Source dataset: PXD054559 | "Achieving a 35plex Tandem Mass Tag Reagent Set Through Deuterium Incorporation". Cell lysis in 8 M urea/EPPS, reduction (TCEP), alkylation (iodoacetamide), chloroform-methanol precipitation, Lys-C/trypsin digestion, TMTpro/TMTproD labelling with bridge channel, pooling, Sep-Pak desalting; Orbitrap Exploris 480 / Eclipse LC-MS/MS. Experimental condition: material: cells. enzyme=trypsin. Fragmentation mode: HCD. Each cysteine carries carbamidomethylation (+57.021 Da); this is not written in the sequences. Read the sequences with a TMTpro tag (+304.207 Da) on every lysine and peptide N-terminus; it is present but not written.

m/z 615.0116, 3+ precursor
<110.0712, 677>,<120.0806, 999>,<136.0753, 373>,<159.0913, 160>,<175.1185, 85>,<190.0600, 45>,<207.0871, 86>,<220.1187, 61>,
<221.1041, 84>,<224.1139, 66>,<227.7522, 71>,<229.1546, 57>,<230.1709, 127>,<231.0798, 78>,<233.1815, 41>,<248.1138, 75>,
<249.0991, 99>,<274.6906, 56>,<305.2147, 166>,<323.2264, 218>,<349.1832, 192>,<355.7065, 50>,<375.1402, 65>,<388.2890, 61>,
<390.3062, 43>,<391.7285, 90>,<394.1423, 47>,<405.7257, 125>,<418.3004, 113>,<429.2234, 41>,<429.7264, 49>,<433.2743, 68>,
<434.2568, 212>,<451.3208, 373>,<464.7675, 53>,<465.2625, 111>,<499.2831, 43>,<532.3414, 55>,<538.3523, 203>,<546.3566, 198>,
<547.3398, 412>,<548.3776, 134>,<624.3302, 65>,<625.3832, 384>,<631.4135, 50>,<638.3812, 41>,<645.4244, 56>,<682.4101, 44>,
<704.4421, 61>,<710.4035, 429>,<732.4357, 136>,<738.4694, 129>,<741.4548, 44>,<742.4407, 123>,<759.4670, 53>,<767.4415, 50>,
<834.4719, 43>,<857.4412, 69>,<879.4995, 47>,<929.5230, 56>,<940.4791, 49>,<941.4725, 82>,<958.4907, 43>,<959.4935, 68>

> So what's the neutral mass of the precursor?
1842.013 Da, obtained as 3 × (m/z − 1.00728).

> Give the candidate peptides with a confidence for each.
EIYM(ox)TFLSSK, 99%

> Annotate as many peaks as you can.
- 120.0806: imm(F)
- 710.4035: b3+
- 547.3398: b2+
- 625.3832: y3+
- 451.3208: y1+
- 136.0753: imm(Y)
- 434.2568: b1+
- 538.3523: y2+
- 305.2147: cleaved tag
- 738.4694: y4+
- 857.4412: b4+
- 940.4791: b5-H2O+
- 682.4101: a3+
- 958.4907: b5+

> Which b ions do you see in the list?
b1, b2, b3, b4 and b5.

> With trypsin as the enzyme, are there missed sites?
There are none.

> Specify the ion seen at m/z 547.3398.
At m/z 547.3398: b2+, corresponding to the first 2 residues (EI), charge 1+.